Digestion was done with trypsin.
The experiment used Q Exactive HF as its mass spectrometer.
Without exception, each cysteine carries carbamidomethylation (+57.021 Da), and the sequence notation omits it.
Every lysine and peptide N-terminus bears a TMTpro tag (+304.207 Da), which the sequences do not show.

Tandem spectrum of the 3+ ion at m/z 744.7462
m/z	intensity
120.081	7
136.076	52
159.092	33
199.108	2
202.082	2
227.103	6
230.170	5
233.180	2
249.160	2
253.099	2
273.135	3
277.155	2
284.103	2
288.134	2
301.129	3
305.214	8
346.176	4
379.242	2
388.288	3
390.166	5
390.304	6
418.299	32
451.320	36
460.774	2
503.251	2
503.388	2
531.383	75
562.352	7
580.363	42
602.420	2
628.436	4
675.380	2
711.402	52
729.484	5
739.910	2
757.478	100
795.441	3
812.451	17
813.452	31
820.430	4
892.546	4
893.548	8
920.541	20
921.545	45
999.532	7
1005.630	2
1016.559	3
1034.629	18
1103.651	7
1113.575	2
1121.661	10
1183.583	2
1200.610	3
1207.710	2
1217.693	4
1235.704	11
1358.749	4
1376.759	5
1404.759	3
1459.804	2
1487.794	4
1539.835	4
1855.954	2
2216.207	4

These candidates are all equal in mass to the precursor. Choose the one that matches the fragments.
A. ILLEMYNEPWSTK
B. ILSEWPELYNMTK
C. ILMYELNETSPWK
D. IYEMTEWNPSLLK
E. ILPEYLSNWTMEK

E
Number of matched b and y ions: 3 for A, 3 for B, 3 for C, 2 for D and 9 for E.

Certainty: confident, 99%
Fragment ions: Y immonium 136.08, W immonium 159.09, PE-CO internal 199.11, SN internal 202.08, PE internal 227.10, YL-CO internal 249.16, NW-CO internal 273.14, YL internal 277.16, WT internal 288.13, NW internal 301.13, whole tag 305.21, PEY internal 390.17, a(1) 390.30, b(1) 418.30, y(1) 451.32, LPEY internal 503.25, a(2) 503.39, b(2) 531.38, y(2)-H2O 562.35, y(2) 580.36, b(3) 628.44, y(3) 711.40, a(4) 729.48, b(4) 757.48, y(4) 812.45, a(5) 892.55, b(5) 920.54